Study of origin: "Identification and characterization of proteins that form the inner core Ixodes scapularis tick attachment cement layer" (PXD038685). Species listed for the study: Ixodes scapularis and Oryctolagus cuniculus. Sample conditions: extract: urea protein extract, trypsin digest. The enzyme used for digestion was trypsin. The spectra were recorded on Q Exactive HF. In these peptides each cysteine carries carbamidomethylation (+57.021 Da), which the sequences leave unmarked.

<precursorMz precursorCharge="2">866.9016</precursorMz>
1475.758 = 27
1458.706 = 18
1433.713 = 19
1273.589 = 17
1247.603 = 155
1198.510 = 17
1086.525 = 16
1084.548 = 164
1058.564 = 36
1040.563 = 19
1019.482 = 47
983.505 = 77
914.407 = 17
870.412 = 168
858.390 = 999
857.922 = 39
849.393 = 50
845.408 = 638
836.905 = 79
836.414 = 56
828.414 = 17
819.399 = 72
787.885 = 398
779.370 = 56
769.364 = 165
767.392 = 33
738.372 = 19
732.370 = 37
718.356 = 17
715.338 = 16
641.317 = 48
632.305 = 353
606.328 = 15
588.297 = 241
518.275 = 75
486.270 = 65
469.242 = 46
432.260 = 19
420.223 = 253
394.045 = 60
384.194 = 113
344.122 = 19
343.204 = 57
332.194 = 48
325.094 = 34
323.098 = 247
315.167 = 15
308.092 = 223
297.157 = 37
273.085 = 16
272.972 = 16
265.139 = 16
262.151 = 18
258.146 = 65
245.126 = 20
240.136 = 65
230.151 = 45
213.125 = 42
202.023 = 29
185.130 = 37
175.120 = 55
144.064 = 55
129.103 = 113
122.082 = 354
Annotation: y1 = 175.120, y2-17 = 245.126, y2 = 262.151, b2 = 273.085, b3 = 344.122, y4 = 518.275, y10^2 = 588.297, y6 = 718.356, y14-17^2 = 779.370, y14^2 = 787.885, y7 = 819.399, precursor-17^2 = 858.390, b8 = 914.407, y9 = 1019.482, b11-17 = 1198.510, y11-17 = 1273.589
Plausible peptides:
1. [Carbamyl]-DNAVDRAETAEQQSR - probable
Calculated monoisotopic mass: 1731.7772 Da; Share of listed intensity explained: 33%; Bonds covered: 10 of 14; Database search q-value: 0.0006; Precursor neutral mass: 1731.789 Da